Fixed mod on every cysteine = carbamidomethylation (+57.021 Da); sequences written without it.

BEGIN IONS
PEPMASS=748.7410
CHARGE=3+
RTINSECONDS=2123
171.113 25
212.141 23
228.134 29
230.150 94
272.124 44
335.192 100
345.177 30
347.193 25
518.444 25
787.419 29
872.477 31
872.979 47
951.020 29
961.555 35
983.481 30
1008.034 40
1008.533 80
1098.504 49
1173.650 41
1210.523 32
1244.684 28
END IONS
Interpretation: TKDGVAVTVEAGGKIEQLTAEK (very likely)
Mods: none; Formula: C96H166N26O35; Precursor mass error: +0.1 ppm; Explained intensity: 62%; Bond coverage: 7 of 21; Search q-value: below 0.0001; Protein match: Dihydrolipoyl dehydrogenase (CCNA_01805, A0A0H3C955); Taxon: Caulobacter vibrioides; Stretches of unproven order: T1-K2, G4-V5, A6-V7, T8-E10, G12-T19, A20-K22
Marked peaks:
- 212.14: b2-18
- 228.13: internal-GVA
- 230.15: b2
- 272.12: internal-DGV
- 345.18: b3
- 347.19: y3
- 787.42: y15^2
- 872.48: y17^2
- 872.98: y17^2 iso1
- 1008.03: y20^2
- 1008.53: y20^2 iso1
- 1173.65: y11
- 1244.68: y12

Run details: The origin of the sample is Caulobacter vibrioides. Recorded for this sample: strain: NA1000 derivative; material: cells; extract: anti-FLAG co-immunoprecipitation after formaldehyde crosslinking. Protease for the digest: trypsin. Recorded with HCD fragmentation (instrument: Q Exactive Plus).